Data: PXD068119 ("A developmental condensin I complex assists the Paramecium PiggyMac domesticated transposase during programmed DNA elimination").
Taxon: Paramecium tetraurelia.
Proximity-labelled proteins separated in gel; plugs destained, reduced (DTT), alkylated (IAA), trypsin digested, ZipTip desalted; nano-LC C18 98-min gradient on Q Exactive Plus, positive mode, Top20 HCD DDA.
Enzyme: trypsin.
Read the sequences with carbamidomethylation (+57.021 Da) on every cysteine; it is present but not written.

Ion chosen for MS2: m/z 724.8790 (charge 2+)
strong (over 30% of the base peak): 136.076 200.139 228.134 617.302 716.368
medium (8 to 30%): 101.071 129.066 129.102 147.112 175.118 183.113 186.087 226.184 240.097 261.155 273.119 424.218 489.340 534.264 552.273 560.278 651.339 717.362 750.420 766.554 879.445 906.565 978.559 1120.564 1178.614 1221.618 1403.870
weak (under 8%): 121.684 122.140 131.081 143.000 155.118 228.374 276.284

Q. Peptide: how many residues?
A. It contains 12 residues.

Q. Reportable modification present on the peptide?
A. None.

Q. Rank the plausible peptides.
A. NLTNQQVVQYNK, very strong

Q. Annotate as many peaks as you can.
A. immonium Q = 101.071; y1-H2O = 129.102; immonium Y = 136.076; y1 = 147.112; a2 = 200.139; b2 = 228.134; y2 = 261.155; y3 = 424.218; y4-H2O = 534.264; y4 = 552.273; y5 = 651.339; parent-NH3^2 = 716.368; y6 = 750.420; y9 = 1120.564; y10 = 1221.618

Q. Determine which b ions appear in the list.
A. b2.